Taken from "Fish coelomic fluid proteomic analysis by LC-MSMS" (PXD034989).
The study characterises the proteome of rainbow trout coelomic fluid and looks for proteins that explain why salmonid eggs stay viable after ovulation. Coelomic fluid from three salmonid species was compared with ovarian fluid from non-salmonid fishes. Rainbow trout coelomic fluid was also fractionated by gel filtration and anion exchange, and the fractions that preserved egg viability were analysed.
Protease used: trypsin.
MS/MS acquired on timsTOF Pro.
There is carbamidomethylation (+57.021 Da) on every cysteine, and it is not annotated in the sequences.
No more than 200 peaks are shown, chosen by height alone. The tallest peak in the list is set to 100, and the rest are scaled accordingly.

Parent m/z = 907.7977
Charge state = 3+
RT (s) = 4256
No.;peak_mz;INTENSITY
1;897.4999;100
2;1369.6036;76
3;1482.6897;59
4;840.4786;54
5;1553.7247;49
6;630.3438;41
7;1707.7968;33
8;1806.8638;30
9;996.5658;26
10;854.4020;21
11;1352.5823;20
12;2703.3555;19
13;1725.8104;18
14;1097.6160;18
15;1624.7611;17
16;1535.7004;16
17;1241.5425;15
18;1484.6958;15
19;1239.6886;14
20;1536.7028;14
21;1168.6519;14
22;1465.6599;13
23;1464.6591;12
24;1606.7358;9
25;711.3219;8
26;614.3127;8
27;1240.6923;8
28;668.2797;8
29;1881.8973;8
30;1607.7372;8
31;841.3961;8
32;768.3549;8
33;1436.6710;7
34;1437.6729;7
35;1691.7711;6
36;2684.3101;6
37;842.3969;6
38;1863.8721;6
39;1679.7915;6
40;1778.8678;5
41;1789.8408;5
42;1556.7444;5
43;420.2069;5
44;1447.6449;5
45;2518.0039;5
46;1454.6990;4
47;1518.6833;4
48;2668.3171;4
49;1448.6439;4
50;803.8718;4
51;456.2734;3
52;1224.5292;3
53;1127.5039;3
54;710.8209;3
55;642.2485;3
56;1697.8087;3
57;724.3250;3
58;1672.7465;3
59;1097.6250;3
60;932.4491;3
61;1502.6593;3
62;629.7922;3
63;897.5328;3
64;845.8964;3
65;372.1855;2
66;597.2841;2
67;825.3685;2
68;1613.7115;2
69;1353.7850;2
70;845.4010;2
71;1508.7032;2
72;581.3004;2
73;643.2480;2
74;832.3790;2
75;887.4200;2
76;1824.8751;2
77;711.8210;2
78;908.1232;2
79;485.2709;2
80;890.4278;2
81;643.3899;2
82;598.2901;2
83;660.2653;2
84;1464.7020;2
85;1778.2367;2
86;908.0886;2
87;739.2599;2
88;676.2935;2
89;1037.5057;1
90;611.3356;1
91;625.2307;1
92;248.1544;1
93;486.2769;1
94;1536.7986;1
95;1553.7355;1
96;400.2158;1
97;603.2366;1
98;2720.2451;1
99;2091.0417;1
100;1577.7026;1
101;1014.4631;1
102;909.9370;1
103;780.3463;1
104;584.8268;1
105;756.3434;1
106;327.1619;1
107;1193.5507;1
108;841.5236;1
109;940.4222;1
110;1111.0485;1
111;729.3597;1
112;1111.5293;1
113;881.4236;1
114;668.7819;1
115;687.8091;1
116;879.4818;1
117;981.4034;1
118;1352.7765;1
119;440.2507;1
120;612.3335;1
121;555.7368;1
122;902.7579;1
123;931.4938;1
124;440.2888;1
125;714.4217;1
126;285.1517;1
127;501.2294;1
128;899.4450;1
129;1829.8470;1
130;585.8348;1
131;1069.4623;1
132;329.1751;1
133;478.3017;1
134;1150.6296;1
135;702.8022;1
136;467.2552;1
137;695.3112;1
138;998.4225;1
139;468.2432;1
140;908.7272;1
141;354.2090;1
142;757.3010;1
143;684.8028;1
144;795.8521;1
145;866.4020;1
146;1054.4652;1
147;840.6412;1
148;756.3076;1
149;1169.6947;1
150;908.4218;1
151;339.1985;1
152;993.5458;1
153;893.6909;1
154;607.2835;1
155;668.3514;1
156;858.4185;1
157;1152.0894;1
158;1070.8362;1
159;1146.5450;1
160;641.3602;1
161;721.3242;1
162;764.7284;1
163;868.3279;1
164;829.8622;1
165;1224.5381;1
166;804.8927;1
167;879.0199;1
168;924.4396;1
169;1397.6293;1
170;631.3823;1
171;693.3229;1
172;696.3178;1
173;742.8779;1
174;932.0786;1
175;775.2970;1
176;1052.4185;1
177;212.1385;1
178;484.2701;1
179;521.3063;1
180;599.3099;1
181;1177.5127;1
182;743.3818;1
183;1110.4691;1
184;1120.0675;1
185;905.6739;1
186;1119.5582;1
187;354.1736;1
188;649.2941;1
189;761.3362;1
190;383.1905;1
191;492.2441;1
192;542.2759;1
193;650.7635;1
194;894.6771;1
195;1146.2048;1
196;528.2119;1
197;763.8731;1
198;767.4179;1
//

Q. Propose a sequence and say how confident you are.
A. {"IGNSLENNGNNNQLAATVGPIPLGDTK": "99%"}

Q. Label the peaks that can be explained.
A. 285.1517 -> b3; 354.1736 -> b4-H2O; 372.1855 -> b4; 383.1905 -> int PLGD; 420.2069 -> y4; 440.2507 -> y9-H2O++; 467.2552 -> b5-H2O; 468.2432 -> b5-NH3; 478.3017 -> int PIPLG; 485.2709 -> b5; 584.8268 -> y12++; 597.2841 -> b6-NH3; 598.2901 -> b6-NH3 isotope; 614.3127 -> b6; 630.3438 -> y6; 711.3219 -> b7-NH3; 825.3685 -> b8-NH3; 840.4786 -> y8; 879.4818 -> y9-H2O; 897.4999 -> y9; 931.4938 -> y19-H2O++; 996.5658 -> y10; 1097.6160 -> y11; 1110.4691 -> b11-NH3; 1127.5039 -> b11; 1168.6519 -> y12; 1224.5292 -> b12-NH3; 1239.6886 -> y13; 1240.6923 -> y13 isotope; 1241.5425 -> b12; 1352.5823 -> b13-NH3; 1352.7765 -> y14; 1369.6036 -> b13; 1454.6990 -> a14; 1465.6599 -> b14-NH3; 1482.6897 -> b14; 1535.7004 -> b15-H2O; 1536.7028 -> b15-H2O isotope; 1553.7355 -> b15; 1624.7611 -> b16; 1697.8087 -> a17; 1707.7968 -> b17-H2O; 1725.8104 -> b17; 1806.8638 -> b18-H2O; 1824.8751 -> b18; 1863.8721 -> b19-H2O; 1881.8973 -> b19; 2091.0417 -> y21-NH3